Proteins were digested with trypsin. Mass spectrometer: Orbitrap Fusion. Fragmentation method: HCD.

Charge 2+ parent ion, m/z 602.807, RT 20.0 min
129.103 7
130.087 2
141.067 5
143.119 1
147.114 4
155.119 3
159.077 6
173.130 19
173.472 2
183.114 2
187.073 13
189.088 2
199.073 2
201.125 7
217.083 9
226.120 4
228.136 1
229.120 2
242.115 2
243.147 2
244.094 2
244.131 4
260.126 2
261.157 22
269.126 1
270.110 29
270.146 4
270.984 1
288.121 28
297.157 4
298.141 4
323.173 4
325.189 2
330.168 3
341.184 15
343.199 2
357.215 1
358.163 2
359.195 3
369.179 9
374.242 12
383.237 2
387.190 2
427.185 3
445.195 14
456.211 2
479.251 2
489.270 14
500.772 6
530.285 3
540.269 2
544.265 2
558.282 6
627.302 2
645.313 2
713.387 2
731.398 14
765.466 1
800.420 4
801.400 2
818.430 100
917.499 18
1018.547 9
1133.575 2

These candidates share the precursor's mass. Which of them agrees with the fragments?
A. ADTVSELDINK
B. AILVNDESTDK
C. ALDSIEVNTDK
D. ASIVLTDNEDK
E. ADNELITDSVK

Choice A (ADTVSELDINK). Count of matched b and y ions: 12 for A, 2 for B, 4 for C, 3 for D and 4 for E.

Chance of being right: 99%
Fragment ions:
y1: 147.114
y2: 261.157
y3: 374.242
y4: 489.270
y6: 731.398
y7: 818.430
y8: 917.499
y9: 1018.547
y10: 1133.575
b2: 187.073
b3: 288.121
b4: 387.190
y1-H2O: 129.103
y1-NH3: 130.087
y2-H2O: 243.147
y2-NH3: 244.131
y3-NH3: 357.215
y6-H2O: 713.387
y7-H2O: 800.420
y7-NH3: 801.400
y9-H2O²⁺: 500.772
y10-H2O²⁺: 558.282
b3-H2O: 270.110
b4-H2O: 369.179
b5-H2O: 456.211
a2: 159.077
a3: 260.126
a4: 359.195
TV-CO internal: 173.130
TV-H2O internal: 183.114
DT-CO internal: 189.088
DT-H2O internal: 199.073
TV internal: 201.125
DT internal: 217.083
IN internal: 228.136
LD internal: 229.120
SEL internal: 330.168
ELD internal: 358.163
SELD internal: 445.195